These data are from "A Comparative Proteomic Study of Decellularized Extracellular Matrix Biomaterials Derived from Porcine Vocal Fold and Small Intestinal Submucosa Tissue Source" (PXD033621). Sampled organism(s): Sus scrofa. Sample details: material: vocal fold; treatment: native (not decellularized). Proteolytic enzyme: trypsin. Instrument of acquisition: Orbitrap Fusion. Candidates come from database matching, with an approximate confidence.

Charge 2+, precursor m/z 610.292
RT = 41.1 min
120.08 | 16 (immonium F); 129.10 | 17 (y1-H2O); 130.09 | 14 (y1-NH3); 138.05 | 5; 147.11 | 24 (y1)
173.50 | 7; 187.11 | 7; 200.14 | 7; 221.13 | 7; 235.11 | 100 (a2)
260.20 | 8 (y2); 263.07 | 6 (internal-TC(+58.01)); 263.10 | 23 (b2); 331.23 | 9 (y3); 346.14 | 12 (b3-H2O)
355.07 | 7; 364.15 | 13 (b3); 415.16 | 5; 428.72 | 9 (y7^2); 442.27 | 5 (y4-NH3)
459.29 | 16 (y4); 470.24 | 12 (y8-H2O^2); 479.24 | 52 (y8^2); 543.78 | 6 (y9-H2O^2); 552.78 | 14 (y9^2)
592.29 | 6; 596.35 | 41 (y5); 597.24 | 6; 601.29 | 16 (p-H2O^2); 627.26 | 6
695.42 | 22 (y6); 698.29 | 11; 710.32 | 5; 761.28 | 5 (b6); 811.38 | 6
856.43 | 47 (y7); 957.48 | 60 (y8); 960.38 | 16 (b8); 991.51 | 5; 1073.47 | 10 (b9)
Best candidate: DFTC(+58.01)VHQALK 99%
Modified residues: carboxymethylation on C4 | Calculated monoisotopic mass: 1218.5703 Da | Cleavages seen: 9 of 9 | Order taken from the database: none